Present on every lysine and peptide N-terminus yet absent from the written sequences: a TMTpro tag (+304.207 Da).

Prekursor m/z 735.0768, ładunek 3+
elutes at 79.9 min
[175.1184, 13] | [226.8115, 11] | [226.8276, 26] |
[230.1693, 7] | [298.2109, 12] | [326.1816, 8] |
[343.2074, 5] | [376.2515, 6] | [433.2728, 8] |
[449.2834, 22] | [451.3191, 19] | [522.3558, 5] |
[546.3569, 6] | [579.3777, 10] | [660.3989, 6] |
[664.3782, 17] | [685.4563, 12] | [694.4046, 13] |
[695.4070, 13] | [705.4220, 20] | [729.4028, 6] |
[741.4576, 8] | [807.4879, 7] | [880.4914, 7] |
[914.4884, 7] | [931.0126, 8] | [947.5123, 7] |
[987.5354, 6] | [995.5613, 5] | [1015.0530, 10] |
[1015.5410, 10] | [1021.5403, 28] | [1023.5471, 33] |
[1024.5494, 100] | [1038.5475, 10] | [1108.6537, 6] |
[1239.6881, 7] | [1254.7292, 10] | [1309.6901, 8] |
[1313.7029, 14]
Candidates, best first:
1. ANGLSEAMLDRLALTPAR | 99%
Chemical formula: C88[13C]7H164N26[15N]2O29S
Backbone bonds with an ion: 9 of 17
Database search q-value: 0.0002
Precursor neutral mass: 2202.209 Da
Residues whose order the peaks leave open: N2-L4, S5-E6, M8-D10, L12-L14, P16-A17
Annotation: y1 (175.12), y3 (343.21), y7 (741.46), y8^2 (449.28), y12^2 (664.38), y17^2 (914.49), b1 (376.25), b4 (660.40), b7 (947.51), b14^2 (880.49), b15^2 (931.01), b17^2 (1015.05), y3-NH3 (326.18), y9-NH3 (995.56), y10-NH3 (1108.65), y11-NH3 (1239.69), precursor-NH3^3 (729.40), internal-LAL (298.21)

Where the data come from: Enzyme: trypsin. Instrument = Orbitrap Fusion Lumos.